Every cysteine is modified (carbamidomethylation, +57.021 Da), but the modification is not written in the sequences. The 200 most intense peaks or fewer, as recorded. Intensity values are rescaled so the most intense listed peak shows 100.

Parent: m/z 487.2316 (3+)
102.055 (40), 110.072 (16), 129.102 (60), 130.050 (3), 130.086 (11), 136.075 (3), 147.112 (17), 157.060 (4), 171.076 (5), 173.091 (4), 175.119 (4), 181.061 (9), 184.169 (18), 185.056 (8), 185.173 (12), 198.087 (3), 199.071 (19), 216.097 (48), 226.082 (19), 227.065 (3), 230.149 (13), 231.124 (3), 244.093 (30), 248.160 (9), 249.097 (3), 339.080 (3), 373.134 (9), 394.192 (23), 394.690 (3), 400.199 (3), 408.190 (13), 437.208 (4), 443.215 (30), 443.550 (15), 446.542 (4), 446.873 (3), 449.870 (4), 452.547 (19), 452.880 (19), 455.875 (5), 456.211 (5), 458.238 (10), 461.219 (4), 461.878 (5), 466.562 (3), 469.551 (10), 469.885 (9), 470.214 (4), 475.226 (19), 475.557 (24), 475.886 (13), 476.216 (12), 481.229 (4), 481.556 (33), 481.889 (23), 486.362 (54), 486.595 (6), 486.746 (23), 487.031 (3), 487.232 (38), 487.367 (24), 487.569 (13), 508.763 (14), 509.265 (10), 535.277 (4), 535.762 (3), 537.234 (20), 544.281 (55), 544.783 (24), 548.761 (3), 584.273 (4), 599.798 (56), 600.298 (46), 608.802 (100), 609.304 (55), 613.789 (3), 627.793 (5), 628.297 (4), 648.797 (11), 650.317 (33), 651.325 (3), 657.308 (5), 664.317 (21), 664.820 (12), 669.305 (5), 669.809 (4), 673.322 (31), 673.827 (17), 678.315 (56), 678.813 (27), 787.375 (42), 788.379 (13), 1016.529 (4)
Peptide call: NEEATKHLECTK
Assignment confidence: confident
Modifications: only the fixed ones
Elemental formula: C59H98N18O23S
Calculated mass: 1458.6773 Da
Mass error: -3.0 ppm
Share of listed intensity explained: 61%
Cleavages seen: 10 of 11
From protein: RNA-binding protein FXR1 (FXR1, P51114)
Organism: Homo sapiens
Observed mass: 1458.673 Da
Stretches of unproven order: N1-E2
Fragment ions:
ion	m/z
y(10)²⁺	608.802
y(1)-H2O	129.102
y(10)-H2O²⁺	599.798
y(9)²⁺	544.281
y(10)²⁺ isotope	609.304
a(2)	216.097
y(10)-H2O²⁺ isotope	600.298
y(6)	787.375
imm E	102.055
prec³⁺	487.232
y(5)	650.317
prec-NH3³⁺	481.556
b(2)	244.093
y(9)²⁺ isotope	544.783
prec-NH3³⁺ isotope	481.889
y(6)²⁺	394.192
y(11)-H2O²⁺	664.317
y(4)	537.234
b(2)-H2O	226.082
y(1)	147.112
imm H	110.072
y(8)²⁺	508.763
prec³⁺ isotope	487.569
y(6) isotope	788.379
y(3)	408.190
y(2)-H2O	230.149
y(11)-H2O²⁺ isotope	664.820
y(1)-NH3	130.086
y(7)²⁺	458.238
y(8)²⁺ isotope	509.265
b(3)	373.134
y(2)	248.160
y(9)-H2O²⁺	535.277
prec-H2O³⁺	481.229
int AT	173.091
y(6)²⁺ isotope	394.690
y(9)-NH3²⁺	535.762
y(5) isotope	651.325
b(2)-NH3	227.065

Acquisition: organism=Homo sapiens. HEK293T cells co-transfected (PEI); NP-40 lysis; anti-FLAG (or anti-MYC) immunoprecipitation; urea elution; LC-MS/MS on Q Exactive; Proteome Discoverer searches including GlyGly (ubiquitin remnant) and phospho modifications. Sample conditions: strain: HEK293T; material: cells; genotype: FLAG-KAP1 overexpression. Digestion was done with trypsin. Instrument: Q Exactive, HCD.